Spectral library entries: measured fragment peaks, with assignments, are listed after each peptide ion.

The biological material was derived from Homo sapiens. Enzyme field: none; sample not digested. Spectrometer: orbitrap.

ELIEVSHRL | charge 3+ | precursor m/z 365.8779
- 81.0691 | 12
- 84.0450 | 60 Imm-E-18
- 84.0814 | 64
- 86.0971 | 438 Imm-L/I
- 102.0558 | 19 a1
- 110.0718 | 12 Imm-H
- 114.0919 | 25 y1-18
- 120.0812 | 106
- 123.1176 | 51
- 127.0871 | 27
- 129.0662 | 16
- 129.1025 | 80
- 132.1023 | 71 y1
- 136.0759 | 21
- 138.0552 | 220
- 141.0660 | 13
- 143.0944 | 92
- 155.0822 | 63
- 170.1547 | 44
- 183.1137 | 26
- 184.1336 | 35
- 195.1138 | 19
- 197.1289 | 124
- 201.1241 | 41
- 202.0542 | 36
- 202.1080 | 63
- 203.1181 | 13
- 212.6646 | 17
- 215.1397 | 68 a2
- 217.4843 | 17
- 219.0804 | 45
- 231.1129 | 13
- 242.1507 | 22
- 243.1344 | 74 b2
- 245.1518 | 21
- 267.1174 | 21
- 284.1857 | 15
- 284.6837 | 44
- 286.1644 | 19
- 288.2044 | 14 y2
- 304.5366 | 19
- 345.2384 | 31
- 349.9367 | 84
- 367.7507 | 15
- 367.9472 | 19
- 385.2708 | 227
- 406.2566 | 31
- 417.1777 | 13
- 425.2603 | 49 y3
- 427.2453 | 27 y7^2+
- 439.2620 | 16
- 485.2868 | 70
- 487.3219 | 13
- 512.2970 | 178 y4
- 512.7823 | 14
- 551.3330 | 22
- 582.3302 | 12
- 597.3779 | 23
- 600.3503 | 14
- 611.3624 | 106 y5
- 612.3561 | 20
- 618.3654 | 11
- 668.4493 | 346
- 687.3612 | 10
- 701.3974 | 18
- 713.4250 | 11
- 722.3981 | 156 y6-18
- 729.3929 | 11
- 734.4966 | 100
- 740.4033 | 88 y6
- 766.5231 | 40
- 784.4178 | 16
- 822.5486 | 34
- 851.5391 | 272
- 855.4762 | 20
- 860.4907 | 33
- 868.5509 | 55
- 883.4712 | 28
- 894.5714 | 23
- 911.5980 | 105
- 935.5961 | 78
- 941.5812 | 13
- 943.5330 | 40
- 951.6285 | 999
- 960.5593 | 40
- 968.5574 | 87
- 979.6221 | 127
- 1007.5269 | 35
- 1014.5623 | 68
- 1035.6859 | 292
Reliability: almost certain

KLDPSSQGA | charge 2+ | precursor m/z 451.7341
- 70.0661 | 769 Imm-P
- 72.0815 | 115
- 74.0609 | 40
- 84.0454 | 437 Imm-Q-17
- 84.0815 | 677 Imm-K-17
- 86.0972 | 250 Imm-L/I
- 87.0562 | 56
- 88.0401 | 30 Imm-D
- 90.0559 | 701 y1
- 99.0564 | 50
- 101.0716 | 325 Imm-Q
- 101.1081 | 66 a1
- 102.0553 | 33
- 105.0666 | 58
- 110.0720 | 120
- 115.0872 | 31
- 117.0666 | 39
- 120.0815 | 939
- 129.0663 | 136 y2-18
- 129.1028 | 902
- 130.0870 | 34
- 131.1294 | 49
- 136.0764 | 95
- 141.1024 | 31
- 145.0620 | 42
- 147.0768 | 999 y2
- 154.0863 | 144
- 156.0774 | 55
- 169.0621 | 57
- 169.0972 | 34
- 171.1142 | 44
- 172.0974 | 79
- 181.0617 | 31
- 185.0932 | 76
- 185.1672 | 34
- 197.1288 | 81
- 197.1658 | 53
- 198.0875 | 55
- 199.1081 | 248
- 207.1141 | 47
- 212.1032 | 44
- 214.2144 | 77
- 216.0987 | 107
- 224.1770 | 38 b2-18
- 226.1560 | 71
- 227.1032 | 113
- 242.1874 | 59 b2
- 248.1505 | 74
- 254.1150 | 54 int. PSS-18
- 257.1255 | 117 y3-18
- 257.1556 | 65
- 258.1090 | 137 y3-17
- 272.1253 | 40 int. PSS
- 275.1359 | 49 y3
- 296.6594 | 98
- 298.1042 | 46
- 300.1199 | 35 int. DPS
- 305.1723 | 61
- 305.6625 | 46 b6-18^2+
- 309.1212 | 41
- 310.1054 | 43
- 329.2190 | 67 a3
- 339.2048 | 111 b3-18
- 340.1874 | 66 b3-17
- 342.1292 | 56
- 345.1414 | 83 y4-17
- 354.4996 | 89
- 357.2148 | 479 b3
- 362.1653 | 34 y4
- 369.1439 | 34
- 373.2003 | 92
- 380.6897 | 45
- 382.1750 | 34
- 396.1519 | 34
- 398.6960 | 33 b8-17^2+
- 400.1857 | 90 int. PSSQ
- 416.6944 | 51
- 418.2057 | 65
- 425.2117 | 72
- 444.2440 | 31
- 454.2677 | 42 b4
- 465.2034 | 32
- 468.2413 | 37
- 474.2247 | 67
- 493.2040 | 60
- 515.2126 | 46
- 522.7274 | 53
- 523.2946 | 150 b5-18
- 529.2252 | 64 y6-17
- 541.2981 | 179 b5
- 546.2535 | 81 y6
- 577.3038 | 36
- 610.3203 | 153 b6-18
- 627.3486 | 74
- 628.3285 | 102 b6
- 645.3635 | 106
- 720.3644 | 100
- 756.3871 | 32 b7
- 901.5194 | 140
- 1061.4829 | 450
Reliability: almost certain

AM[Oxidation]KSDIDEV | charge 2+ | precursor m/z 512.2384
- 72.0792 | 914 Imm-V
- 84.0454 | 338 Imm-E-18
- 84.0818 | 359 Imm-K-17
- 86.0974 | 748 Imm-L/I
- 88.0404 | 109 Imm-D
- 101.0718 | 49
- 102.0559 | 567 Imm-E
- 110.0721 | 128
- 118.0870 | 937 y1
- 120.0816 | 120
- 127.0872 | 57
- 129.1030 | 391
- 130.0507 | 64
- 136.0764 | 76
- 138.0555 | 619
- 141.1024 | 45
- 148.0608 | 48
- 169.0975 | 51
- 173.1290 | 537
- 181.0620 | 51
- 182.0820 | 34
- 183.1135 | 386
- 185.0568 | 62
- 199.0715 | 34
- 199.1085 | 55
- 201.1241 | 297
- 202.0538 | 147
- 211.1086 | 105
- 212.1386 | 37
- 213.3623 | 112
- 217.0827 | 226
- 219.0804 | 321 b2
- 229.1189 | 999 y2-18
- 245.0776 | 451
- 247.1290 | 51 y2
- 275.1208 | 102 b5^2+
- 276.1391 | 76
- 283.1768 | 44 b3-64
- 284.1257 | 60
- 285.6668 | 48
- 286.1785 | 110
- 309.1559 | 134
- 313.1537 | 39 int. KSD-18
- 314.1733 | 37
- 316.1507 | 56 int. SDI
- 317.6661 | 215
- 331.1623 | 98 int. KSD
- 334.1768 | 38
- 340.6741 | 38
- 343.1797 | 64
- 344.1488 | 108 y3-18
- 347.1761 | 72 b3
- 350.0984 | 44
- 353.6564 | 60
- 357.1784 | 143
- 362.1567 | 33 y3
- 366.1750 | 58
- 370.2094 | 37 b4-64
- 375.1826 | 61
- 376.6761 | 33
- 379.1482 | 36
- 389.1781 | 209 b7^2+
- 395.2406 | 40
- 413.1701 | 47
- 421.6992 | 55
- 431.1796 | 56 int. SDID
- 434.2098 | 50 b4
- 439.7057 | 67
- 444.2480 | 122 int. KSDI
- 448.2324 | 58
- 471.2264 | 43
- 485.2355 | 97 b5-64
- 517.2760 | 33
- 541.2620 | 87
- 549.2337 | 343 b5
- 559.2766 | 341
- 560.2188 | 55
- 575.2300 | 42
- 580.3083 | 39
- 591.2748 | 49
- 598.3223 | 163 b6-64
- 634.3235 | 101 a6
- 642.3056 | 43
- 660.2806 | 51
- 662.3179 | 277 b6
- 664.2625 | 93
- 670.3064 | 91
- 680.3368 | 76
- 688.3283 | 283
- 695.3605 | 100
- 706.3088 | 76
- 713.3445 | 205 b7-64
- 752.3437 | 79
- 759.3648 | 143
- 777.3495 | 363 b7
- 787.3906 | 58 y7-18
- 793.2988 | 72
- 805.3917 | 74 y7
- 823.3817 | 94
- 906.3729 | 43
Reliability: almost certain

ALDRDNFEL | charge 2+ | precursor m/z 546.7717
- 80.6090 | 13
- 84.0452 | 121 Imm-E-18
- 84.0817 | 62
- 86.0973 | 461 Imm-L/I
- 93.5501 | 12
- 102.0557 | 186 Imm-E
- 118.0867 | 19
- 120.0077 | 20
- 120.0813 | 999 Imm-F
- 129.1026 | 135
- 132.1023 | 237 y1
- 136.0762 | 303
- 149.6938 | 13
- 157.1340 | 202 a2
- 159.0906 | 12
- 165.0558 | 14
- 175.2841 | 12
- 182.0814 | 13
- 185.1297 | 53 b2
- 185.1659 | 50
- 187.1447 | 22
- 191.1183 | 252
- 196.9019 | 13
- 197.1290 | 65
- 199.1805 | 27
- 207.1130 | 22
- 213.3296 | 75
- 219.1131 | 112
- 235.1108 | 16
- 243.1349 | 186 y2-18
- 249.1217 | 19 int. FE-28
- 251.1038 | 24
- 259.1825 | 31
- 277.1191 | 17 int. FE
- 279.0996 | 26
- 283.1419 | 56
- 301.1516 | 49
- 320.6583 | 17
- 358.6722 | 23
- 367.1859 | 35
- 371.2397 | 84
- 386.1787 | 19 int. RDN
- 394.1923 | 71
- 402.7031 | 200
- 416.1801 | 42
- 446.2041 | 27
- 456.2528 | 18 b4
- 464.2145 | 23
- 518.2324 | 32
- 528.8540 | 24
- 571.2873 | 33 b5
- 579.2433 | 83
- 595.3098 | 58
- 648.2771 | 21
- 650.2798 | 32
- 657.3322 | 49 a6
- 668.3016 | 56 b6-17
- 685.3266 | 312 b6
- 711.3431 | 27
- 727.4150 | 24
- 742.2988 | 40
- 749.3229 | 23
- 777.3083 | 61
- 798.8141 | 22
- 804.4015 | 304 a7
- 832.3947 | 314 b7
- 874.4044 | 45
- 890.4053 | 43 y7-18
- 908.4128 | 67 y7
- 933.4377 | 94
- 961.4395 | 156 b8
Reliability: almost certain

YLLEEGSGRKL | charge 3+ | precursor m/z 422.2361
- 91.0530 | 41
- 102.0556 | 35 Imm-E
- 110.0720 | 161
- 112.0873 | 13 Imm-R-17
- 114.0556 | 16
- 119.0497 | 56
- 120.0814 | 151
- 129.1029 | 79
- 132.1025 | 92 y1
- 136.0760 | 999 Imm-Y
- 143.1186 | 13
- 147.0442 | 32
- 157.1343 | 22
- 168.1024 | 13
- 176.0719 | 13
- 181.0980 | 12
- 187.1088 | 16
- 197.1294 | 16
- 199.1811 | 112 int. LL-28
- 204.1396 | 14
- 213.0864 | 11
- 215.1396 | 236 int. LE-28
- 223.1564 | 36
- 227.1759 | 50 int. LL
- 231.0983 | 21 int. EE-28
- 234.1504 | 13
- 241.0832 | 20 int. EE-18
- 243.1347 | 161 int. LE
- 249.1604 | 398 a2
- 251.1023 | 13
- 251.1510 | 31
- 259.0934 | 16 int. EE
- 260.1974 | 15 y2
- 277.1559 | 62 b2
- 279.1721 | 16
- 280.6798 | 14 y5^2+
- 308.1652 | 11
- 308.8289 | 29
- 309.1937 | 30 y6^2+
- 353.1508 | 15
- 356.2191 | 11 int. LLE
- 358.1863 | 11 int. GSGR
- 364.7073 | 92 y7-18^2+
- 372.1796 | 13 int. LEE
- 372.6873 | 31
- 373.7121 | 70 y7^2+
- 381.6942 | 13
- 389.2201 | 11
- 394.2145 | 17
- 404.2300 | 11
- 406.5523 | 15
- 407.7489 | 16
- 410.7194 | 11
- 411.2216 | 15
- 427.7156 | 12
- 429.2294 | 223 y8-18^2+
- 438.2324 | 111 y8^2+
- 454.2291 | 11
- 473.3194 | 54 y4
- 476.7638 | 24
- 485.2534 | 18
- 485.7664 | 28 y9-18^2+
- 486.2794 | 30
- 494.7761 | 188 y9^2+
- 504.2922 | 10
- 544.2673 | 13
- 551.3187 | 33 y10^2+
- 560.3568 | 49 y5
- 575.7822 | 12
- 600.3498 | 14 y6-17
- 615.3247 | 31
- 617.3743 | 314 y6
- 633.3379 | 12
- 685.3699 | 14
- 726.3593 | 16
- 728.4075 | 49 y7-18
- 729.3910 | 12 y7-17
- 732.3663 | 34
- 744.3666 | 18
- 746.4165 | 419 y7
- 762.3831 | 11
- 804.4100 | 42
- 821.4213 | 42
- 822.4213 | 83
- 839.4442 | 80
- 848.4275 | 13
- 857.4463 | 53 y8-18
- 875.4594 | 210 y8
- 876.4768 | 12
- 882.4226 | 12
- 885.4452 | 13
- 924.4746 | 56
- 957.4928 | 185
- 967.5080 | 118
- 985.4940 | 59
- 988.5557 | 19
- 995.4908 | 13
- 1104.5613 | 684
- 1132.5513 | 37
Reliability: almost certain

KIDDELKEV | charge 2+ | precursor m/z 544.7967
- 84.0449 | 43 Imm-E-18
- 84.0814 | 656 Imm-K-17
- 86.0970 | 287 Imm-L/I
- 101.1083 | 40 a1
- 102.0554 | 66 Imm-E
- 110.0718 | 122
- 118.0873 | 43 y1
- 120.0813 | 92
- 129.1026 | 999
- 136.0760 | 71
- 138.0552 | 170
- 183.1136 | 102
- 183.1499 | 47
- 185.1651 | 24
- 191.1031 | 75
- 195.1138 | 65
- 197.1299 | 18
- 197.1653 | 89
- 200.1402 | 57
- 200.1848 | 32
- 202.0542 | 24
- 213.9967 | 29
- 214.1917 | 18 a2
- 215.1396 | 28
- 219.0813 | 23
- 224.1774 | 20 b2-18
- 228.1348 | 42
- 229.1189 | 257 y2-18
- 231.0624 | 21
- 240.1355 | 32
- 242.1864 | 69 b2
- 245.0782 | 21
- 246.1814 | 37
- 247.1305 | 18 y2
- 253.1667 | 22
- 258.1459 | 18
- 299.1722 | 35
- 309.1550 | 21
- 317.2216 | 24
- 328.6738 | 18
- 344.1467 | 19 int. IDD
- 357.2132 | 30 b3
- 358.1622 | 18 int. DEL
- 360.1046 | 124 int. DDE
- 375.2266 | 67 y3
- 397.3559 | 65
- 400.1866 | 20
- 401.2426 | 19
- 403.2033 | 21
- 403.7063 | 36
- 421.2823 | 31
- 426.2385 | 20
- 435.7079 | 25
- 454.2308 | 20 b4-18
- 455.3490 | 23
- 468.7409 | 22
- 469.1880 | 47
- 472.2462 | 69 b4
- 473.1893 | 104 int. IDDE
- 487.7661 | 23
- 488.3158 | 25 y4
- 495.2654 | 53
- 510.8275 | 18
- 518.2787 | 24
- 521.7931 | 17
- 526.8583 | 292
- 527.2875 | 17
- 528.8376 | 36
- 535.7954 | 29 parent-18^2+
- 536.2847 | 37 parent-17^2+
- 546.8488 | 40
- 562.8810 | 68
- 573.2888 | 18 a5
- 583.2713 | 39 b5-18
- 584.2619 | 22 b5-17
- 586.2723 | 24
- 601.2802 | 51 b5
- 615.3001 | 18
- 623.2609 | 21
- 652.3206 | 18
- 668.3654 | 21
- 669.3555 | 19
- 686.3756 | 84 a6
- 688.2611 | 21
- 696.3594 | 43 b6-18
- 697.3455 | 23 b6-17
- 712.3239 | 33
- 713.3634 | 40
- 714.3683 | 191 b6
- 730.3243 | 104
- 731.3943 | 27
- 825.3997 | 42
- 842.4652 | 63 b7
- 843.4066 | 56
- 847.4041 | 48 y7
- 860.4247 | 109
- 870.4144 | 27
- 953.4948 | 103 b8-18
- 960.4838 | 24 y8
- 971.5129 | 116 b8
Reliability: almost certain